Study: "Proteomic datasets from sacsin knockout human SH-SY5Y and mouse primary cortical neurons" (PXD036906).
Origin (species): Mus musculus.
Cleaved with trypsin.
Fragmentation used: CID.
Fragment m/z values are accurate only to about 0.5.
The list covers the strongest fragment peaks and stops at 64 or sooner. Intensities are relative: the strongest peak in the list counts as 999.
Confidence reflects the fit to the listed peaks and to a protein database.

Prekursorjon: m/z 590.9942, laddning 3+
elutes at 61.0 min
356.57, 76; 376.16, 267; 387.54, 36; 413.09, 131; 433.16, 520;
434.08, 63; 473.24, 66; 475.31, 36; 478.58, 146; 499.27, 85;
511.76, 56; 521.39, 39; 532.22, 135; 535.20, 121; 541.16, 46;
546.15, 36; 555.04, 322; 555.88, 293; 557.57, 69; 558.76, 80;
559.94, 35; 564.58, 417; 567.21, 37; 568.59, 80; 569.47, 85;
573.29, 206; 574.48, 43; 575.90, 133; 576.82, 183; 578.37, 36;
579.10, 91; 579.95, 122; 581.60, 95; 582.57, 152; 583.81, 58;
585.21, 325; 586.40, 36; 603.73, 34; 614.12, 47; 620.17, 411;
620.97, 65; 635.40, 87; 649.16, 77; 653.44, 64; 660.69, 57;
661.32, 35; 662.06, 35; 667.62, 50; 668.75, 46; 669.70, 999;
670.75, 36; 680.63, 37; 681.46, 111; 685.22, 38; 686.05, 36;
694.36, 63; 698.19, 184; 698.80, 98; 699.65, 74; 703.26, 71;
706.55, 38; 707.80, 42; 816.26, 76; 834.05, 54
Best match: [TMT6plex]-ATGDPYYLEVGK[TMT6plex]
Probability: 99%
Competing matches: -
Modified residues: a TMT 6/10/11-plex tag on the N-terminus and a TMT 6/10/11-plex tag on K12; Precursor mass error: +0.1 ppm; Intensity explained: 39%; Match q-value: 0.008; Source protein: ER degradation-enhancing alpha-mannosidase-like protein 3 (Edem3, Q2HXL6); Protein positions: 417-428; Protein's organism: Mus musculus; Observed mass: 1769.961 Da
Identified fragments: y1 = 376.16, y2 = 433.16, y2 iso1 = 434.08, b7++ = 499.27, y3 = 532.22, precursor-H2O+++ = 585.21, b9++ = 620.17, y4 = 661.32, b10++ = 669.70, b11++ = 698.19